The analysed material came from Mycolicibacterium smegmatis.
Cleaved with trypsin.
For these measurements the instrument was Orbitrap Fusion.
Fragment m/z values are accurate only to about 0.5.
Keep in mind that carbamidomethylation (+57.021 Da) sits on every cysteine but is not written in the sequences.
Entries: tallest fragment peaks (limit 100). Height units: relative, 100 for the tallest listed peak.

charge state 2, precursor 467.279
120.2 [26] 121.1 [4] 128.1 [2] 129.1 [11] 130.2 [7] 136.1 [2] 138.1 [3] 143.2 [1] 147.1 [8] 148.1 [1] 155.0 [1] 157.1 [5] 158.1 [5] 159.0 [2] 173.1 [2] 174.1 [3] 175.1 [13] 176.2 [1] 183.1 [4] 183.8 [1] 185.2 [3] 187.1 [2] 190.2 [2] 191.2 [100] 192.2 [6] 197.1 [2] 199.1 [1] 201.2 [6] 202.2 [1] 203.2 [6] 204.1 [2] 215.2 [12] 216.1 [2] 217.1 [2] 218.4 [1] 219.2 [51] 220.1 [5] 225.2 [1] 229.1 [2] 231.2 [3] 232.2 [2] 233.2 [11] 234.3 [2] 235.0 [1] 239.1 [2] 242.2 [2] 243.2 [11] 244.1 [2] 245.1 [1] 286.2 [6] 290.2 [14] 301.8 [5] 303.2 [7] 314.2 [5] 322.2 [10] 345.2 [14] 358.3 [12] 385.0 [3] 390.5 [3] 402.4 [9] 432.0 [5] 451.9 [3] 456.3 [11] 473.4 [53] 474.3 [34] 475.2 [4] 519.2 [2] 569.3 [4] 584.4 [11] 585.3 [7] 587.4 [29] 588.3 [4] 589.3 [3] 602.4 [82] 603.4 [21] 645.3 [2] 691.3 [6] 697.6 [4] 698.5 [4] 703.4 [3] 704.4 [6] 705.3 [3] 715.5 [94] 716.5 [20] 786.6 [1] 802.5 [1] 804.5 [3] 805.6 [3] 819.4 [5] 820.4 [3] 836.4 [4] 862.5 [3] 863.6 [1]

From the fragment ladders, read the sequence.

The precursor is at m/z 467.279, its charge is 2+, and its neutral mass is 932.543 Da.

y ions in order from the C-terminus, measured from water plus a proton (19.018):
y1 147.1: +128.1 = K/Q
y2 303.2: +156.1 = R
y3 402.4: +99.2 = V
y4 473.4: +71.0 = A
y5 602.4: +129.0 = E
y6 715.5: +113.1 = L/I
y7 862.5: +147.0 = F
Going from the last y ion to the whole peptide (MH+): 71.1 = A

The matched sequence, AFLEAVRK, has a theoretical mass of 932.544 Da. The mass differences alone cannot distinguish L from I or K from Q.

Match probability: 0.99
Peak labels: 191.2 = a2, 715.5 = y6, 602.4 = y5, 473.4 = y4, 219.2 = b2, 120.2 = immonium F, 603.4 = y5 M+1, 716.5 = y6 M+1, 358.3 = y6^2+, 129.1 = y1-18, 456.3 = y4-17, 584.4 = y5-18, 402.4 = y3, 147.1 = y1, 303.2 = y2, 201.2 = b2-18, 286.2 = y2-17, 314.2 = b3-18, 301.8 = y5^2+, 698.5 = y6-17, 862.5 = y7, 863.6 = y7 M+1